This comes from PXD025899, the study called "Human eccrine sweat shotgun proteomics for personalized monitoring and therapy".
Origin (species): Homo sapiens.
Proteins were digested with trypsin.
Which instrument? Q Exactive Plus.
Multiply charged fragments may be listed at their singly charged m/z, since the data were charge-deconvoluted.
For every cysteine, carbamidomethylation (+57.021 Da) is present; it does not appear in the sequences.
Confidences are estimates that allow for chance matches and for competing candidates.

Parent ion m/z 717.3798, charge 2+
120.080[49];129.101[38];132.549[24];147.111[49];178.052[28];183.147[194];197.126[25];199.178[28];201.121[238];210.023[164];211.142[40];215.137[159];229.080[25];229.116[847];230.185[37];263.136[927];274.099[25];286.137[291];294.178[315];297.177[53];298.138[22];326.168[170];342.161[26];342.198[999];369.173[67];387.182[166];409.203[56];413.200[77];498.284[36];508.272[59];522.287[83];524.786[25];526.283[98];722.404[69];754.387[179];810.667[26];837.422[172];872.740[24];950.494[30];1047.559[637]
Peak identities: 120.080 = imm. F; 129.101 = y1-H2O; 147.111 = y1; 286.137 = b3; 294.178 = y2; 326.168 = internal PLD; 342.198 = internal LID; 369.173 = b4-H2O; 387.182 = b4; 409.203 = y3; 413.200 = internal PLDS; 522.287 = y4; 526.283 = internal PLDSL; 722.404 = y6; 837.422 = y7; 1047.559 = y9
Proposed peptide: GDLTPLDSLIDFK, probability 99%
Mods: none; Theoretical neutral mass: 1432.7450 Da; Mass error: +0.1 ppm; Matched intensity: 51%; Bond coverage: 8 of 12; Species: Homo sapiens; Observed mass: 1432.745 Da; Order not fixed by the main ion series: G1-L3, P5-L6, S8-L9